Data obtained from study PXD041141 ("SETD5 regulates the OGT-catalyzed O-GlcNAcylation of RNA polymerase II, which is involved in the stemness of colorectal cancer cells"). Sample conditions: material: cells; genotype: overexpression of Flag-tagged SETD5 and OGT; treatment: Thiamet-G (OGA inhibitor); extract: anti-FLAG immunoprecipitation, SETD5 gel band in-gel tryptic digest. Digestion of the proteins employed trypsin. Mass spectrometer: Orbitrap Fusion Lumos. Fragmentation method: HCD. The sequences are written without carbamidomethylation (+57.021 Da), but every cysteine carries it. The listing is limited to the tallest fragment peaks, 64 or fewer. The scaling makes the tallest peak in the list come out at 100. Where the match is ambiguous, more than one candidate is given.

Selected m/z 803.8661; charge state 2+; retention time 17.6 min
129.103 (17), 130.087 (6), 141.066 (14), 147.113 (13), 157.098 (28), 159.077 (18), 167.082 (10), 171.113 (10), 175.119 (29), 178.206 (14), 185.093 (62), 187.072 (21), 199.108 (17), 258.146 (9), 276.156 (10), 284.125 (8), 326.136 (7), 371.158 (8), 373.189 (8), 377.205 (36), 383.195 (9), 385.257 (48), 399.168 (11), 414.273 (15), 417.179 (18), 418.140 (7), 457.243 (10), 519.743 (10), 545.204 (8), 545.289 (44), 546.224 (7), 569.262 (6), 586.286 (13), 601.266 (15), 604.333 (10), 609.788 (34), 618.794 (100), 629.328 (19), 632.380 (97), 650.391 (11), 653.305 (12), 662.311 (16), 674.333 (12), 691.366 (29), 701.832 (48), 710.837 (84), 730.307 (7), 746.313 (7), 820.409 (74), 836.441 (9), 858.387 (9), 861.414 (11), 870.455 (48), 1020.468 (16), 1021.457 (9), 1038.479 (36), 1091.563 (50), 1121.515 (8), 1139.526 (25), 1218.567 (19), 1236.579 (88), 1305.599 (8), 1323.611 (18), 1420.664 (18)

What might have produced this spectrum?
GEPSPTW(diox)ESNITEK
Estimated probability: 0.90

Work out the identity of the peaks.
mz,ion
147.113,y1 +K
276.156,y2 +E
377.205,y3 +T
604.333,y5 +NI
691.366,y6 +S
820.409,y7 +E
1038.479,y8 +W(diox)
519.743,y8++
1139.526,y9 +T
1236.579,y10 +P
618.794,y10++
1323.611,y11 +S
662.311,y11++
1420.664,y12 +P
710.837,y12++
187.072,b2 +GE
284.125,b3 +P
371.158,b4 +S
569.262,b6 +PT
129.103,y1-H2O
130.087,y1-NH3
258.146,y2-H2O
674.333,y6-NH3
1020.468,y8-H2O
1021.457,y8-NH3
1121.515,y9-H2O
1218.567,y10-H2O
609.788,y10-H2O++
1305.599,y11-H2O
653.305,y11-H2O++
701.832,y12-H2O++
159.077,a2
157.098,internal-PS-CO
167.082,internal-PS-H2O
171.113,internal-PT-CO
185.093,internal-PS
199.108,internal-PT
383.195,internal-PSPT
399.168,internal-PTW(diox)-H2O
417.179,internal-PTW(diox)
546.224,internal-PTW(diox)E
601.266,internal-PSPTW(diox)
730.307,internal-PSPTW(diox)E

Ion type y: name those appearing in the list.
y1, y2, y3, y5, y6, y7, y8, y9, y10, y11 and y12.